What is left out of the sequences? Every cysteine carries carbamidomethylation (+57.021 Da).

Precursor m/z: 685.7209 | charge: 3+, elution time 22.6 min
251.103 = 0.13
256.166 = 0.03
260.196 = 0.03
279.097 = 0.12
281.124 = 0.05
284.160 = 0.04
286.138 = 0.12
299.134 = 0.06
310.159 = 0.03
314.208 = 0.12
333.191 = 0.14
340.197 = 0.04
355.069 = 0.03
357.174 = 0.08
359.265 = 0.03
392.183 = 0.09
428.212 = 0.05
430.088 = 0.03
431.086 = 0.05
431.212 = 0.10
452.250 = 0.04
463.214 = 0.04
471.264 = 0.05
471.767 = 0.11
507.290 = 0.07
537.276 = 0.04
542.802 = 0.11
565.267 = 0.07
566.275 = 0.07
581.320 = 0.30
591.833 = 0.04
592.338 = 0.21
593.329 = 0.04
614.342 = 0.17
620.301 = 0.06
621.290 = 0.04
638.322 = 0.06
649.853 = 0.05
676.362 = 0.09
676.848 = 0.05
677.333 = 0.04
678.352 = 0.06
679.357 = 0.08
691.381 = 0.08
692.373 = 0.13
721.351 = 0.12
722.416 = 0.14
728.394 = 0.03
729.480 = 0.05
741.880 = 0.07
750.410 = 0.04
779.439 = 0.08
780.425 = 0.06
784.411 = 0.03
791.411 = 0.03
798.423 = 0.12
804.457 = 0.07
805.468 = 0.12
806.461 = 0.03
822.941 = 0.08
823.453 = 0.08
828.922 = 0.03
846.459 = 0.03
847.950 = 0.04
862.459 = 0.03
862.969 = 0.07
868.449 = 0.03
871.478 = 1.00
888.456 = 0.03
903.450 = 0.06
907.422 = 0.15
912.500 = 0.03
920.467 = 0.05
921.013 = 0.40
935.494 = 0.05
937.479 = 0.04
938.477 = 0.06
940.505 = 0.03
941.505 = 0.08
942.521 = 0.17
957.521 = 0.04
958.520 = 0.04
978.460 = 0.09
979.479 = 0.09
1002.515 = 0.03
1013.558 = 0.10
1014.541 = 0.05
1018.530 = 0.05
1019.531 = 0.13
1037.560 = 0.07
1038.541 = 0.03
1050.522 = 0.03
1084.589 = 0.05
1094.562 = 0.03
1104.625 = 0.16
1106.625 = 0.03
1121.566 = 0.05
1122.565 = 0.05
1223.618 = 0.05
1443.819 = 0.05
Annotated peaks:
* 260.20 = y2
* 281.12 = int PSN-H2O
* 284.16 = int VPS
* 299.13 = int PSN
* 314.21 = b3
* 340.20 = int PNK
* 359.27 = y3
* 392.18 = int YDI
* 581.32 = y15(3+)
* 614.34 = y16(3+)
* 638.32 = int PSNPNK
* 691.38 = b7-H2O
* 692.37 = b7-NH3
* 722.42 = y12(2+)
* 729.48 = y6
* 779.44 = y13(2+)
* 822.94 = y14(2+)
* 862.46 = y15-H2O(2+)
* 862.97 = y15-NH3(2+)
* 871.48 = y15(2+)
* 912.50 = y16-NH3(2+)
* 921.01 = y16(2+)
* 1104.63 = y9
* 1443.82 = y12
Potential peptides:
  TIVPSNPNKPYDIKEVIK (prob. 99%)
Modifications: none; Theoretical neutral mass: 2054.1412 Da; Precursor error: -0.2 ppm; Bond coverage: 9 of 17; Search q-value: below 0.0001; Neutral mass: 2054.141 Da; Order not fixed by the main ion series: T1-I2, P7-K9, P10-D12, I13-E15, I17-K18
Probably mixed in: ADVAAHITGTVWK, 2+, precursor 684.86. Ions: b3 286.14, y2 333.19, b5 428.21, b7 678.35, y7 804.46, b10 937.48

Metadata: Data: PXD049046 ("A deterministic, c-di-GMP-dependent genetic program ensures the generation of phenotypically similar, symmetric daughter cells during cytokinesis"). Sample species: Myxococcus xanthus. Experimental condition: material: cells; treatment: biotin 100 µM and cephalexin 35 µg/ml; time: 4 h; medium: 1% CTT liquid medium; extract: streptavidin enrichment of biotinylated proteins, on-bead tryptic digest. Proteolysis was carried out with trypsin. Fragmentation was carried out by HCD, with Orbitrap Exploris 480 as the instrument.